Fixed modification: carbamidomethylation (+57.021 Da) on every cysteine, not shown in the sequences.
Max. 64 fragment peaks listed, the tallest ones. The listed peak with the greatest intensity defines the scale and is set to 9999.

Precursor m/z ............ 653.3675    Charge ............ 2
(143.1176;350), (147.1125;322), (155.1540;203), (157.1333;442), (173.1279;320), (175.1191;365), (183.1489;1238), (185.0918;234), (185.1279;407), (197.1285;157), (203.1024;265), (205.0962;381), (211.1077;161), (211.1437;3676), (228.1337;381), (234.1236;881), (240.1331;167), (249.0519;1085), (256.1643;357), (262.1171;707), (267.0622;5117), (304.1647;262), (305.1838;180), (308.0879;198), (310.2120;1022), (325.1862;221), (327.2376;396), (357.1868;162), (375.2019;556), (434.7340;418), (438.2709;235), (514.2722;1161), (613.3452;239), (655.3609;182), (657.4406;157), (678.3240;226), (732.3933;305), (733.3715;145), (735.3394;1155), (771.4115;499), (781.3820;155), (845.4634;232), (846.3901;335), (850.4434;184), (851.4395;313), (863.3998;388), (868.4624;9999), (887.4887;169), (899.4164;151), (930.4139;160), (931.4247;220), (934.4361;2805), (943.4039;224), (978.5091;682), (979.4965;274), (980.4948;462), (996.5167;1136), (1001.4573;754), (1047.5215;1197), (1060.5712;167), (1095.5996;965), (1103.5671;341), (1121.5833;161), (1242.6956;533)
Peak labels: 175.1191 [y1+] | 514.2722 [y5+] | 613.3452 [y6+] | 771.4115 [y8+] | 868.4624 [y9+] | 434.7340 [y9++] | 996.5167 [y10+] | 1095.5996 [y11+] | 211.1437 [b2+] | 310.2120 [b3+] | 438.2709 [b4+] | 850.4434 [y9-H2O+] | 851.4395 [y9-NH3+] | 978.5091 [y10-H2O+] | 979.4965 [y10-NH3+] | 183.1489 [a2+] | 228.1337 [int VQ] | 325.1862 [int VQP]
Best match: (+26.02)-IAVQPGTVGPQGR
Est. probability: 0.85
Runners-up: something unlisted, 0.15
Modified residues: an acetaldehyde adduct on the N-terminus
Share of listed intensity explained: 49%
Source protein: Collagen alpha-2(IV) chain (COL4A2, P08572)
Location: 1397-1409
Taxon: Homo sapiens
Stretches of unproven order: I1-A2, G6-T7, G9-G12

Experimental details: The sample originates from Homo sapiens. Sample conditions: material: kidney allograft glomeruli (laser-microdissected, FFPE). The protein sample was treated with trypsin for digestion. These spectra were measured on Q Exactive.